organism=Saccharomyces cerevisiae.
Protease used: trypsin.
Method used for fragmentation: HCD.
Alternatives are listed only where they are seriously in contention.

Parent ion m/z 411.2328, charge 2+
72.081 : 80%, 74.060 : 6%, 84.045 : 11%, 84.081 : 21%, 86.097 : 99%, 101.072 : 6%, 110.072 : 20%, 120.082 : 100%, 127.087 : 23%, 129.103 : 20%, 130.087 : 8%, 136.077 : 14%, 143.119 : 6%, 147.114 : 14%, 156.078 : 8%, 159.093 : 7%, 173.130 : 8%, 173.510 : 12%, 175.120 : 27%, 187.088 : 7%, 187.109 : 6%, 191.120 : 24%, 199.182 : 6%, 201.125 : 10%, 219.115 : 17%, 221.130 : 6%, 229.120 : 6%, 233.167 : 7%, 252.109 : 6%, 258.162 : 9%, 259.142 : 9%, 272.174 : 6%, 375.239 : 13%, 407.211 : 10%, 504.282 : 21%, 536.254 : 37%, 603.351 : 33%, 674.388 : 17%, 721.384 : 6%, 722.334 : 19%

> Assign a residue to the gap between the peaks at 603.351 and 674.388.
A residue mass of 71.037, that of alanine (A), matches the observed gap of 71.037.

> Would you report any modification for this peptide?
No, nothing to report.

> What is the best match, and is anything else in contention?
FAVEVTR (0.99)

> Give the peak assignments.
175.120: y1, 375.239: y3, 504.282: y4, 603.351: y5, 674.388: y6, 219.115: b2, 259.142: y2-NH3, 191.120: a2, 173.130: internal VT-CO, 201.125: internal VT, 229.120: internal VE, 72.081: imm(V), 74.060: imm(T), 84.045: imm(E-H2O), 120.082: imm(F)